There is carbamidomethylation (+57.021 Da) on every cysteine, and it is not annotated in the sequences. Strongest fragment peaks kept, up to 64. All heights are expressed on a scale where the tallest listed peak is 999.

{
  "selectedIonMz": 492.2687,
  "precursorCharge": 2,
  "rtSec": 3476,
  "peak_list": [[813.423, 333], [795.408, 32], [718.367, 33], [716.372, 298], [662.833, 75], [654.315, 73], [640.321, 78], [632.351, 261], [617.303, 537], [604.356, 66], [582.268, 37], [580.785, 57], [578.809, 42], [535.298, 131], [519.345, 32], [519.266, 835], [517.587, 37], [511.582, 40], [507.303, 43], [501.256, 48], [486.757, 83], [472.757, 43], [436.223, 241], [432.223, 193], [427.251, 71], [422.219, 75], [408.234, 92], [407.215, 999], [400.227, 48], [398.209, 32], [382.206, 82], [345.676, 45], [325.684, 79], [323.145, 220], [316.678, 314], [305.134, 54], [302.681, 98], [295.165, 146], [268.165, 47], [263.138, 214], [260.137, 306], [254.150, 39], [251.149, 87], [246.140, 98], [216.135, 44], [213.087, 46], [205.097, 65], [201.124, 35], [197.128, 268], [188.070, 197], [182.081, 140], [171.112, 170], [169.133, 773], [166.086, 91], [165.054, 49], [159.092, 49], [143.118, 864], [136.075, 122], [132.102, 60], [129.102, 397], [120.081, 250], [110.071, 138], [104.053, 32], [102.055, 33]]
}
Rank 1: GLPVGQHIY - 99%
Chemical formula: C46H70N12O12; Explained intensity: 51%; Precursor neutral mass: 982.523 Da; Residues the ladder does not order: G1-L2, G5-Q6
Matched peaks:
mz,ion
110.071,immonium H
136.075,immonium Y
143.118,a2
171.112,b2
182.081,y1
254.150,int PVG
268.165,b3
295.165,y2
323.145,int GQH
382.206,int PVGQ
407.215,y7^2+
432.223,y3
519.266,int PVGQH
617.303,y5
632.351,int PVGQHI
716.372,y6
813.423,y7

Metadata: Source organism: Homo sapiens. Protease: chymotrypsin. MS instrument: Q Exactive Plus | fragmentation: HCD.